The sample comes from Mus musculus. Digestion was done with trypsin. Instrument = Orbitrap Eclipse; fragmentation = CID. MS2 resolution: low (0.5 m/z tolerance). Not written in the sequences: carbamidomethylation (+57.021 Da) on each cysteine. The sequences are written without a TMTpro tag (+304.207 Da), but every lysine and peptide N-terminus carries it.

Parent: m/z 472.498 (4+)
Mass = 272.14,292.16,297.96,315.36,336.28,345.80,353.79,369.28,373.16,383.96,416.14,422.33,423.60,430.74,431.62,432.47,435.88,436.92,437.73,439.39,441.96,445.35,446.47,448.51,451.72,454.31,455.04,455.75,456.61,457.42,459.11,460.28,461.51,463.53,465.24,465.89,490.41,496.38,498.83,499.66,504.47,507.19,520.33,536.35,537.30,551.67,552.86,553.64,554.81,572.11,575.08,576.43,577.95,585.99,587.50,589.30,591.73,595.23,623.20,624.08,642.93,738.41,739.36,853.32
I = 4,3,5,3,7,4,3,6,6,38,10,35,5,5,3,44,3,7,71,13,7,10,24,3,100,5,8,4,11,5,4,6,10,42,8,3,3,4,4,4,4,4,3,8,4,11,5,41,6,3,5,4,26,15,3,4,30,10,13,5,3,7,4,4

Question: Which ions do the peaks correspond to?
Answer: y2 at 272.14; b5(3+) at 422.33; b2(2+) at 437.73; b6(3+) at 451.72; y4 at 536.35; y4+i at 537.30; y5 at 623.20; y5+i at 624.08; y6 at 738.41; y6+i at 739.36

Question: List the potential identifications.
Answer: {"KHCDDSYTPR": 0.99}

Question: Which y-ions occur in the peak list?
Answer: y2, y4, y5 and y6.

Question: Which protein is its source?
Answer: Oxygen-dependent coproporphyrinogen-III oxidase, mitochondrial (Cpox, P36552), residues 360 to 369.